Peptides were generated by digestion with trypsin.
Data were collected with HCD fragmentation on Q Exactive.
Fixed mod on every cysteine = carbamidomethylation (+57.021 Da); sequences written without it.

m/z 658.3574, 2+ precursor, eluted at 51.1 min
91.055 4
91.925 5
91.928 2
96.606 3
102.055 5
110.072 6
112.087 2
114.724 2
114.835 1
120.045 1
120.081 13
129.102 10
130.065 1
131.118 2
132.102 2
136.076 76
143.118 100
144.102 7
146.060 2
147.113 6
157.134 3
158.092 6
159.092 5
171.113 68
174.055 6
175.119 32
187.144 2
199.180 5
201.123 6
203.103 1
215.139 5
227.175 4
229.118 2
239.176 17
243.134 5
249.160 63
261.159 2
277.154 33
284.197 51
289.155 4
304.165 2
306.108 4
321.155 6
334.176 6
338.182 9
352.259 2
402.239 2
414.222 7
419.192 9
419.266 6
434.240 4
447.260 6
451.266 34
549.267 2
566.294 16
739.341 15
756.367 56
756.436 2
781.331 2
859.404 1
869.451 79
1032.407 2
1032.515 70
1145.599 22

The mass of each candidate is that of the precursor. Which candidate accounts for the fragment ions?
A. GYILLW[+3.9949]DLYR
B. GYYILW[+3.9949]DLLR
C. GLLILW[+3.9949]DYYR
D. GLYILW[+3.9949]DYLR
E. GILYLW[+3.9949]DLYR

Option: E; peptide: GILYLW[+3.9949]DLYR.

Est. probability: 0.90
Fragment assignments: imm(R-NH3) at 112.087 | imm(Y) at 136.076 | a2 at 143.118 | y1-NH3 at 158.092 | imm(W) at 159.092 | b2 at 171.113 | y1 at 175.119 | internal IL-CO at 199.180 | internal DL-CO at 201.123 | internal IL at 227.175 | internal DL at 229.118 | internal LY-CO at 249.160 | internal LY at 277.154 | b3 at 284.197 | internal LW[+3.9949] at 304.165 | internal W[+3.9949]D at 306.108 | y2-NH3 at 321.155 | y2 at 338.182 | internal LW[+3.9949]D at 419.192 | a4 at 419.266 | y3-NH3 at 434.240 | b4 at 447.260 | y3 at 451.266 | y4-NH3 at 549.267 | y4 at 566.294 | y5-NH3 at 739.341 | y5 at 756.367 | y6 at 869.451 | y7 at 1032.515 | y8 at 1145.599